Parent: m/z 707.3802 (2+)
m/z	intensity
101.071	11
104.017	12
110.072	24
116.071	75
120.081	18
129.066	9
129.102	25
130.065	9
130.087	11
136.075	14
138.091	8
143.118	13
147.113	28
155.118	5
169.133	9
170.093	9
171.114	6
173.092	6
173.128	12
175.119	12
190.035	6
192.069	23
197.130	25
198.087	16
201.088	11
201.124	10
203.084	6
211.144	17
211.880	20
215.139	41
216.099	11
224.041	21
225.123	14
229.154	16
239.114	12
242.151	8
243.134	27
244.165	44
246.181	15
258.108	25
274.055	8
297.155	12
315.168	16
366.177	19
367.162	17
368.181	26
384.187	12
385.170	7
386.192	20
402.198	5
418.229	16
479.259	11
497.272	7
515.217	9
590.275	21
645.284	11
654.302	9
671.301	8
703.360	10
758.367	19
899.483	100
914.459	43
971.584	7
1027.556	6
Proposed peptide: QSVSIPVIGN[Deamidated]GDVK [0.98]
PTMs: deamidation on N10
Molecular formula: C61H104N16O22
Calculated monoisotopic mass: 1412.7511 Da
Matched intensity: 31%
From protein: Probable tRNA-dihydrouridine synthase 1 (dus1, P37567)
Species: Bacillus subtilis
Neutral mass: 1412.746 Da
Residues the ladder does not order: Q1-S2, P6-V7, G9-N10, G11-D12
What each peak is:
m/z 101.071: a1
m/z 129.102: y1-H2O
m/z 130.087: y1-NH3
m/z 147.113: y1
m/z 198.087: b2-H2O
m/z 216.099: b2
m/z 229.154: y2-NH3
m/z 246.181: y2
m/z 297.155: b3-H2O
m/z 315.168: b3
m/z 384.187: b4-H2O
m/z 385.170: b4-NH3
m/z 402.198: b4
m/z 418.229: y4
m/z 497.272: b5-H2O
m/z 590.275: y6
m/z 703.360: y7
m/z 899.483: y9

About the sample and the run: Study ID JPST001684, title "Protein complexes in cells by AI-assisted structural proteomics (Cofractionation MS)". The biological material was derived from Bacillus subtilis subsp. subtilis str. 168. Recorded for this sample: strain: 168. Digestion: trypsin. Spectra from Q Exactive.